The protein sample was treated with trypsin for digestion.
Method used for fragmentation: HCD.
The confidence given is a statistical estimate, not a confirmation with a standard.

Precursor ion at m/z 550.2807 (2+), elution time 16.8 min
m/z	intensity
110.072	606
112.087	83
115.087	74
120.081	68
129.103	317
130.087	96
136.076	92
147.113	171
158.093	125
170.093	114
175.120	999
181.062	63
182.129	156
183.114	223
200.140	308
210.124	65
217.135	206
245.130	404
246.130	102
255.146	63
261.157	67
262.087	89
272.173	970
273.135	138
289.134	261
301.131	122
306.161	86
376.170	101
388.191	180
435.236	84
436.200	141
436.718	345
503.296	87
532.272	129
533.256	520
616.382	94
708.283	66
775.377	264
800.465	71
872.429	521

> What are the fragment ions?
175.120 y(1) | 435.236 y(3) | 775.377 y(6) | 388.191 y(6)²⁺ | 872.429 y(7) | 436.718 y(7)²⁺ | 158.093 y(1)-NH3 | 210.124 b(2)-H2O | 200.140 a(2) | 112.087 imm(R-NH3) | 136.076 imm(Y)

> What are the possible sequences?
QVPPNEPYR
Confidence: 95%

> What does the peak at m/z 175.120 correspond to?
For m/z 175.120, the assignment is y(1): the last residue (R), charge 1+.

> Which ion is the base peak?
m/z 175.120 is assigned as y(1), that is, the last residue (R), charge 1+.